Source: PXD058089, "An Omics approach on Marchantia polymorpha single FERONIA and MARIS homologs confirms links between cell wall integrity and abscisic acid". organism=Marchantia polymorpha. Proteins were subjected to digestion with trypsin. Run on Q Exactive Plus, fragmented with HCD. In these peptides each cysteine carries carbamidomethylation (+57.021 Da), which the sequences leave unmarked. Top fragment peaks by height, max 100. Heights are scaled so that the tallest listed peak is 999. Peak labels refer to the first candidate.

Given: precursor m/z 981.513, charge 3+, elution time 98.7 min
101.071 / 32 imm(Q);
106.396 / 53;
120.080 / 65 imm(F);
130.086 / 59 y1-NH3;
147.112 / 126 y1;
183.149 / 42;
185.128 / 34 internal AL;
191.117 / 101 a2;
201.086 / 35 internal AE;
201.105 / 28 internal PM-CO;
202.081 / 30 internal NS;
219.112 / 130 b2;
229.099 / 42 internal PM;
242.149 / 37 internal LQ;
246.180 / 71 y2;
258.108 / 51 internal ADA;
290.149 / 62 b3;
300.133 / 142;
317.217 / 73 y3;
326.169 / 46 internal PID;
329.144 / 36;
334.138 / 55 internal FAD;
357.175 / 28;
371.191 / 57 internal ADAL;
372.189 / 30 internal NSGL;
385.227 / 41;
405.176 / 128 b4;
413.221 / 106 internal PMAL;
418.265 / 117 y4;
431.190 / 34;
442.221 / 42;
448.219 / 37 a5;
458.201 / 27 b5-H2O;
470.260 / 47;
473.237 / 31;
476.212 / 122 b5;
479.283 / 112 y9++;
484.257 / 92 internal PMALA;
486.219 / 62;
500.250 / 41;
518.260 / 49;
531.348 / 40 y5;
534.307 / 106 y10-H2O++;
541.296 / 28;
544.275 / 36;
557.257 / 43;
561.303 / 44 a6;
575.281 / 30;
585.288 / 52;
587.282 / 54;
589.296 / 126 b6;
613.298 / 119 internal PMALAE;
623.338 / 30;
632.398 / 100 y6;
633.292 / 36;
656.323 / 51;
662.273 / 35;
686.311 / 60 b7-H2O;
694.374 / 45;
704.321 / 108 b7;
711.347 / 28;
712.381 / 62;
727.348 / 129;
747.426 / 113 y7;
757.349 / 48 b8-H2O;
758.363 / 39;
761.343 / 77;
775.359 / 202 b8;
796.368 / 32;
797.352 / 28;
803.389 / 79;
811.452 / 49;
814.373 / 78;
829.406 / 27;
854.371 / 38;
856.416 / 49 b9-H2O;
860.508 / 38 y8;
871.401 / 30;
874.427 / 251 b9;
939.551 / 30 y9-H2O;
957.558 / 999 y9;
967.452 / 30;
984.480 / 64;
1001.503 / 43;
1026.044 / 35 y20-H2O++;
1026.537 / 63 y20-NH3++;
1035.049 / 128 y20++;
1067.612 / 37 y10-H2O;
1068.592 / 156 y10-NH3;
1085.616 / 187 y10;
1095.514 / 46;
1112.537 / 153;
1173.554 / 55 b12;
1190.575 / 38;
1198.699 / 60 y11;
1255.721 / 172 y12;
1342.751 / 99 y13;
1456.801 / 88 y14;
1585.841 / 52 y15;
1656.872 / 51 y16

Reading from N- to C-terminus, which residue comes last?
Lysine [K].

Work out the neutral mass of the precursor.
2941.517 Da, where the mass equals 3 times (m/z − 1.00728).

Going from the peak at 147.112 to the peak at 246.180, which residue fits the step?
For a gap of 99.068, the match is valine (V), with residue mass 99.068.

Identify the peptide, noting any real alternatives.
AFADALDAVPMALAENSGLQPIDTLTAVK [very strong]

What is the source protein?
T-complex protein 1 subunit epsilon (AXG93_392s1240, A0A176WSJ9), residues 446 to 474.

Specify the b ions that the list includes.
b2, b3, b4, b5, b6, b7, b8, b9 and b12.

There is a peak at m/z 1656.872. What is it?
m/z 1656.872 corresponds to y16, i.e. the last 16 residues (AENSGLQPIDTLTAVK), charge 1+.

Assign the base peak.
The ion y9 accounts for m/z 957.558: the last 9 residues (PIDTLTAVK), charge 1+.